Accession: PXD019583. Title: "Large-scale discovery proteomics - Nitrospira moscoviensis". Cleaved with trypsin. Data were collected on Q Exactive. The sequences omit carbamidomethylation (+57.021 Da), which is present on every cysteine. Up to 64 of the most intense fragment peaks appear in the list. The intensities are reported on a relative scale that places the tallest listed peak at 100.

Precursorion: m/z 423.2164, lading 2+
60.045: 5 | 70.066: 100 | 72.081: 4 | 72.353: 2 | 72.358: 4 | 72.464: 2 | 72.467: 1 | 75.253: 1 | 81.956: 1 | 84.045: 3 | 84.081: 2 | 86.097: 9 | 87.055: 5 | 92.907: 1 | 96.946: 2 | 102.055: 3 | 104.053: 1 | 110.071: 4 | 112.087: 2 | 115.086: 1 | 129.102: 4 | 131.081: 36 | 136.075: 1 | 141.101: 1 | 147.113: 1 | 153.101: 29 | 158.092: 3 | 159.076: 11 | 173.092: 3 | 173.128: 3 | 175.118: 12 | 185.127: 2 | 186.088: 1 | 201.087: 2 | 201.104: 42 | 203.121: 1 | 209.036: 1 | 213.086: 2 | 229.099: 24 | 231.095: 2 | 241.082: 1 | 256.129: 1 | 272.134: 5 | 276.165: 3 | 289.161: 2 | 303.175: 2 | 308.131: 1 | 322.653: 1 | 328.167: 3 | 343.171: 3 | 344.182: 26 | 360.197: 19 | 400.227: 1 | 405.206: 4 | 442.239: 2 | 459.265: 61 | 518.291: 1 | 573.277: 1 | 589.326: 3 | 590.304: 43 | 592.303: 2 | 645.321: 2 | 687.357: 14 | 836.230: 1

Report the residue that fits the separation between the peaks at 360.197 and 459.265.
Delta = 99.068; match: valine (V) (residue mass 99.068).

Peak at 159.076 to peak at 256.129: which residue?
Gap of 97.053 observed, consistent with residue mass 97.053 for proline (P).

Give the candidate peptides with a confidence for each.
#1 SAPMVANR: 0.99

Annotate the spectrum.
a1 = 60.045 | Imm-P = 70.066 | Imm-V = 72.081 | Imm-N = 87.055 | Imm-M = 104.053 | Imm-R-NH3 = 112.087 | a2 = 131.081 | y1-NH3 = 158.092 | b2 = 159.076 | y1 = 175.118 | int AN = 186.088 | int PM-CO = 201.104 | int PM = 229.099 | b3 = 256.129 | y2-NH3 = 272.134 | y2 = 289.161 | int PMV = 328.167 | y3-NH3 = 343.171 | y6++ = 344.182 | y3 = 360.197 | y4-NH3 = 442.239 | y4 = 459.265 | y5-NH3 = 573.277 | y5 = 590.304 | y6 = 687.357